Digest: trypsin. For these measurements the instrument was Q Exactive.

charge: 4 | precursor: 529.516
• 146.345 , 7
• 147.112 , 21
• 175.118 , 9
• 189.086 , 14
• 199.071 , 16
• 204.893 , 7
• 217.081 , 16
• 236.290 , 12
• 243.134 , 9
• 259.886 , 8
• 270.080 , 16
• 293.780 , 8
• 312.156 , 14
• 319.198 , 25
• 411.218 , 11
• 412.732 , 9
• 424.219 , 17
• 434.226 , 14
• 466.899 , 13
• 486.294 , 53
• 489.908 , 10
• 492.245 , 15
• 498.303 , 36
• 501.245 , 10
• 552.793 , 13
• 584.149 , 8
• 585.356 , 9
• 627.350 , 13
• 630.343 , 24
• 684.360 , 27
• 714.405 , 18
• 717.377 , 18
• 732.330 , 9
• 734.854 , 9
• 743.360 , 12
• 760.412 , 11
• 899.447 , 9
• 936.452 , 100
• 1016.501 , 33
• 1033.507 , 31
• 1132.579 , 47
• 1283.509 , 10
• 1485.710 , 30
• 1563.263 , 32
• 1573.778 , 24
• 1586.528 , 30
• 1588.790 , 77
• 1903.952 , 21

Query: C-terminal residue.
K, that is, lysine.

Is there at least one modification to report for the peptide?
Nope.

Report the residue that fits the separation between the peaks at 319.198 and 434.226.
Difference 115.028, in line with aspartate (D) (residue mass 115.027).

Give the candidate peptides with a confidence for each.
1. RLLDEGHDPVHESPVDTAK - 99%

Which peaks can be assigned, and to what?
- y1, 147.11
- int. ES-CO, 189.09
- int. ES-H2O, 199.07
- int. ES, 217.08
- int. DPV, 312.16
- y3, 319.20
- b7++, 411.22
- y4, 434.23
- b12+++, 466.90
- y9++, 492.25
- b4, 498.30
- b5, 627.35
- y6, 630.34
- b6, 684.36
- y7, 717.38
- b13-NH3++, 734.85
- b13++, 743.36
- b8, 936.45
- b9, 1033.51
- b10, 1132.58
- b13, 1485.71

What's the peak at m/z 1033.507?
At m/z 1033.507 the ion is b9, which denotes the first 9 residues (RLLDEGHDP), charge 1+.

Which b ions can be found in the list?
b4, b5, b6, b7, b8, b9, b10, b12 and b13.

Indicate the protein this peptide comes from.
Secretogranin-1 (Chgb, O35314), residues 434 to 452.